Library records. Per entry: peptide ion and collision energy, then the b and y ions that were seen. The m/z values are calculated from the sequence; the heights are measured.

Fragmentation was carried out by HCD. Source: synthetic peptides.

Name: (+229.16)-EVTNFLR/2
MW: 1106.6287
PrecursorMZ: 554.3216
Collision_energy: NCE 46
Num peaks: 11
175.119 999 y1
288.203 100 y2
359.213 829 b1
435.271 90 y3
458.281 539 b2
549.314 70 y4
559.329 490 b3
650.362 80 y5
673.372 729 b4
749.430 130 y6
820.440 90 b5

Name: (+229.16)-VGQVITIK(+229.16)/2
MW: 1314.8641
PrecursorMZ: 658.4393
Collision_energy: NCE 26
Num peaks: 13
329.239 829 b1
376.276 819 y1
386.260 190 b2
489.360 280 y2
514.319 410 b3
590.407 609 y3
613.387 719 b4
703.492 639 y4
726.471 440 b5
802.560 460 y5
827.519 400 b6
940.603 529 b7
987.640 999 y7

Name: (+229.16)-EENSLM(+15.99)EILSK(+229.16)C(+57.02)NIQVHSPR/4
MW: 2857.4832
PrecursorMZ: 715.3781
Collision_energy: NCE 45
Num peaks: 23
175.119 200 y1
180.106 50 y3++
248.635 40 y4++
272.172 170 y2
359.213 310 b1
488.255 300 b2
496.263 200 y4
595.331 150 y5
602.298 579 b3
689.330 999 b4
723.390 180 y6
734.406 60 y10++
777.922 130 y11++
802.414 450 b5
834.464 180 y12++
836.474 60 y7
891.006 40 y13++
949.450 70 b6
950.517 60 y8
955.528 50 y14++
1078.492 100 b7
1110.547 90 y9
1191.576 20 b8

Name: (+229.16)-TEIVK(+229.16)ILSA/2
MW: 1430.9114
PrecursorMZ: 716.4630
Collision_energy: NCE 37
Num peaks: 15
177.087 30 y2
290.171 10 y3
331.218 250 b1
460.260 509 b2
515.339 929 b5++
571.881 999 b6++
573.345 360 b3
628.423 799 b7++
671.939 310 b8++
672.413 430 b4
760.513 160 y5
859.581 100 y6
972.665 70 y7
1029.671 20 b5
1101.708 110 y8

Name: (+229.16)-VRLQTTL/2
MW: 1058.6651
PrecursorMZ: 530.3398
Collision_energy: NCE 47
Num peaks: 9
132.102 766 y1
233.150 666 y2
329.239 999 b1
363.745 833 b4++
414.269 133 b5++
464.793 100 b6++
485.340 266 b2
598.424 932 b3
726.482 300 b4

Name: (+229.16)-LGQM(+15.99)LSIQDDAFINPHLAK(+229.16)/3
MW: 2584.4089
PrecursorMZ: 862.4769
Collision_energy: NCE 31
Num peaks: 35
343.254 182 b1
349.232 436 y4++
376.276 345 y1
397.758 654 y5++
400.276 36 b2
447.313 690 y2
454.779 109 y6++
511.321 91 y7++
528.334 109 b3
560.397 690 y3
584.856 73 y8++
620.374 91 y9++
675.370 91 b4
677.888 91 y10++
697.456 363 y4
735.401 18 y11++
788.454 254 b5
794.509 999 y5
799.430 36 y12++
875.486 236 b6
908.552 327 y6
988.570 309 b7
1013.517 127 b16++
1021.636 127 y7
1105.578 18 b18++
1116.628 73 b8
1168.704 54 y8
1231.655 54 b9
1239.741 36 y9
1346.682 91 b10
1417.719 145 b11
1469.795 18 y11
1564.788 127 b12
1677.872 54 b13
1791.915 54 b14